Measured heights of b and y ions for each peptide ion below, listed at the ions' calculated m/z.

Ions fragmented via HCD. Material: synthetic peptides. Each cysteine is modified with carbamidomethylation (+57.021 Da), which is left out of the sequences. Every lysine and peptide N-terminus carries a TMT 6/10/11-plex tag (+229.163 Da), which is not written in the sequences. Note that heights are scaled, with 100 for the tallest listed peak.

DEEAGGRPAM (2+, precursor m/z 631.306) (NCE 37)
[
150.06 5 <y1>
221.10 7 <y2>
318.15 49 <y3>
345.20 34 <b1>
472.74 100 <b7^2+>
474.25 32 <y4>
521.26 3 <b8^2+>
531.27 4 <y5>
556.78 15 <b9^2+>
588.29 13 <y6>
603.28 56 <b3>
659.33 47 <y7>
674.32 41 <b4>
731.34 30 <b5>
788.37 67 <y8>
917.41 69 <y9>
944.46 3 <b7>
]

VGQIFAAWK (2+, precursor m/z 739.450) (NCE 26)
[
329.24 93 <b1>
376.28 72 <y1>
386.26 24 <b2>
514.32 61 <b3>
562.36 62 <y2>
627.40 81 <b4>
633.39 59 <y3>
704.43 60 <y4>
774.47 52 <b5>
845.51 45 <b6>
851.50 100 <y5>
916.55 67 <b7>
964.58 41 <y6>
1092.64 17 <y7>
1102.62 39 <b8>
1149.66 89 <y8>
]

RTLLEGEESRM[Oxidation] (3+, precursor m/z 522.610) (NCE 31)
[
166.05 15 <y1>
193.64 6 <b1^2+>
244.16 7 <b2^2+>
300.71 5 <b3^2+>
357.25 12 <b4^2+>
409.19 36 <y3>
421.77 50 <b5^2+>
450.28 6 <b6^2+>
514.80 43 <b7^2+>
538.23 15 <y4>
579.32 100 <b8^2+>
622.84 19 <b9^2+>
700.89 3 <b10^2+>
724.29 19 <y6>
853.34 8 <y7>
]

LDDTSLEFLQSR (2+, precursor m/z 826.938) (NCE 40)
[
175.12 69 <y1>
262.15 21 <y2>
343.25 33 <b1>
390.21 27 <y3>
458.28 63 <b2>
503.29 19 <y4>
573.31 94 <b3>
650.36 59 <y5>
674.36 26 <b4>
761.39 73 <b5>
779.40 12 <y6>
874.47 45 <b6>
892.49 12 <y7>
979.52 16 <y8>
1003.51 100 <b7>
1080.57 69 <y9>
1150.58 28 <b8>
1195.60 35 <y10>
1263.67 6 <b9>
1310.62 19 <y11>
]

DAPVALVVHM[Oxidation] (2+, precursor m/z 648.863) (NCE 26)
[
166.05 4 <y1>
303.11 45 <y2>
345.20 4 <b1>
402.18 18 <y3>
416.23 5 <b2>
501.25 5 <y4>
566.34 45 <b9^2+>
612.36 4 <b4>
683.39 16 <b5>
796.48 35 <b6>
881.49 3 <y8>
895.55 59 <b7>
952.53 2 <y9>
994.61 100 <b8>
]

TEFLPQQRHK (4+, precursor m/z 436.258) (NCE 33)
[
331.22 1 <b1>
341.54 14 <y6^3+>
376.28 3 <y1>
399.25 4 <y4^2+>
460.26 24 <b2>
463.28 10 <y5^2+>
511.81 100 <y6^2+>
513.33 3 <y2>
568.35 2 <y7^2+>
607.33 28 <b3>
720.41 3 <b4>
]

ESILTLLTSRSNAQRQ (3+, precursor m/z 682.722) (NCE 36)
[
147.08 28 <y1>
303.18 11 <y2>
359.21 32 <b1>
431.24 6 <y3>
446.24 22 <b2>
502.27 10 <y4>
524.27 9 <y9^2+>
559.33 58 <b3>
580.81 6 <y10^2+>
616.32 13 <y5>
637.35 6 <y11^2+>
672.41 81 <b4>
687.88 10 <y12^2+>
703.35 46 <y6>
744.42 24 <y13^2+>
772.95 10 <b12^2+>
773.46 100 <b5>
800.96 13 <y14^2+>
808.46 12 <b13^2+>
844.48 52 <y15^2+>
872.49 50 <b14^2+>
886.54 48 <b6>
999.63 13 <b7>
]

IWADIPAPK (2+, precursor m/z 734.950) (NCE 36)
[
343.25 42 <b1>
376.28 5 <y1>
473.33 95 <y2>
529.33 18 <b2>
544.37 8 <y3>
600.37 11 <b3>
641.42 87 <y4>
715.40 100 <b4>
754.50 24 <y5>
828.48 37 <b5>
869.53 8 <y6>
925.53 5 <b6>
940.57 8 <y7>
996.57 12 <b7>
1126.65 14 <y8>
]

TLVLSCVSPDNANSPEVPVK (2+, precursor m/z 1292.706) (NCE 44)
[
331.22 63 <b1>
376.28 60 <y1>
444.30 100 <b2>
475.34 10 <y2>
543.37 89 <b3>
572.40 90 <y3>
656.45 46 <b4>
671.47 12 <y4>
743.49 25 <b5>
897.56 10 <y6>
903.52 19 <b6>
984.59 3 <y7>
1002.59 10 <b7>
1089.62 11 <b8>
1301.70 1 <b10>
]

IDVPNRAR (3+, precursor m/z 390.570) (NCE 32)
[
175.12 13 <y1>
201.63 1 <y3^2+>
246.16 4 <y2>
307.18 20 <y5^2+>
343.25 9 <b1>
356.71 95 <y6^2+>
414.23 4 <y7^2+>
458.28 100 <b2>
462.78 5 <b6^2+>
516.30 2 <y4>
557.35 16 <b3>
613.35 9 <y5>
712.42 1 <y6>
827.45 2 <y7>
]

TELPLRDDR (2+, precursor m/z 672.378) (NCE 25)
[
175.12 85 <y1>
290.15 89 <y2>
331.22 2 <b1>
405.17 5 <y3>
442.75 2 <y7^2+>
460.26 12 <b2>
527.81 2 <b7^2+>
573.34 5 <b3>
585.32 50 <b8^2+>
771.41 4 <y6>
884.49 5 <y7>
939.58 6 <b6>
1013.54 2 <y8>
1054.61 100 <b7>
1169.64 87 <b8>
]

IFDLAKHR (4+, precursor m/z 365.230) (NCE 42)
[
156.59 6 <y2^2+>
175.12 62 <y1>
312.18 13 <y2>
335.22 15 <y3^2+>
343.25 100 <b1>
370.74 37 <y4^2+>
427.28 11 <y5^2+>
484.80 4 <y6^2+>
490.32 25 <b2>
605.35 36 <b3>
]

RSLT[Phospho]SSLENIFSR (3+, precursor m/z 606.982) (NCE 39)
[
175.12 71 <y1>
193.64 16 <b1^2+>
237.16 51 <b2^2+>
262.15 25 <y2>
293.70 28 <b3^2+>
386.27 6 <b1>
409.22 73 <y3>
522.30 34 <y4>
592.30 21 <b8^2+>
636.35 91 <y5>
649.32 19 <b9^2+>
765.39 100 <y6>
878.47 33 <y7>
965.51 30 <y8>
1052.54 45 <y9>
]

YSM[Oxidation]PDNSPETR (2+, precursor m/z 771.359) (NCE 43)
[
175.12 53 <y1>
276.17 92 <y2>
393.23 49 <b1>
480.27 50 <b2>
502.26 29 <y4>
589.29 13 <y5>
627.30 10 <b3>
703.34 100 <y6>
724.35 4 <b4>
818.36 6 <y7>
839.38 4 <b5>
915.42 31 <y8>
]